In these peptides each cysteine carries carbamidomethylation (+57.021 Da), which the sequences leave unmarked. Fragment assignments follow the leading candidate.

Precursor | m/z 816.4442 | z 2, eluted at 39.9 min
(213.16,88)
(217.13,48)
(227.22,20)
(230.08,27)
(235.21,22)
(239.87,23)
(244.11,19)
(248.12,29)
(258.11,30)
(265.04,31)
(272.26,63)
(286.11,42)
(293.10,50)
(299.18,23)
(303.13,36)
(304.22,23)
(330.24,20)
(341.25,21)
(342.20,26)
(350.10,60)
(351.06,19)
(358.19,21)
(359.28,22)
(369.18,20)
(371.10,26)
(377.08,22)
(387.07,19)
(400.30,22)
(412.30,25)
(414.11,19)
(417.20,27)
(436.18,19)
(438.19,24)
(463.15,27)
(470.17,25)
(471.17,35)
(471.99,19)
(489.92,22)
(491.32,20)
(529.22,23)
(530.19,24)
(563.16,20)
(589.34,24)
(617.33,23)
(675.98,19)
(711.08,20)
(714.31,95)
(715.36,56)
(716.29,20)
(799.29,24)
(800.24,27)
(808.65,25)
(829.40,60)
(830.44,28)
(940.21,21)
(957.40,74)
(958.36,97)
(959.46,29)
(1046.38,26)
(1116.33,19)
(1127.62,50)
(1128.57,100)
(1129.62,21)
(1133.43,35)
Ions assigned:
213.16: b2
286.11: y2-17
303.13: y2
358.19: b3-18
529.22: y4
714.31: y6
715.36: y6 iso1
829.40: y7
830.44: y7 iso1
957.40: y8
958.36: b9-17
959.46: b9-17 iso1
1127.62: y10
Peptide call: IVYEGIQDGQILQR
Conf.: 0.99
Modifications: none | Theoretical neutral mass: 1630.8679 Da | Share of listed intensity explained: 33% | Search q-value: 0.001 | Species: Bacillus subtilis | Measured neutral mass: 1630.874 Da | Order taken from the database: I1-V2, Y3-E4, G5-I6, G9-Q10, Q13-R14

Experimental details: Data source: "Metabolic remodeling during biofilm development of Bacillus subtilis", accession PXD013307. This one is from Bacillus subtilis subsp. subtilis NCIB 3610 = ATCC 6051 = DSM 10. Proteins were cut into peptides with trypsin. The experiment used HCD for fragmentation. Fragment m/z values are accurate only to about 0.5.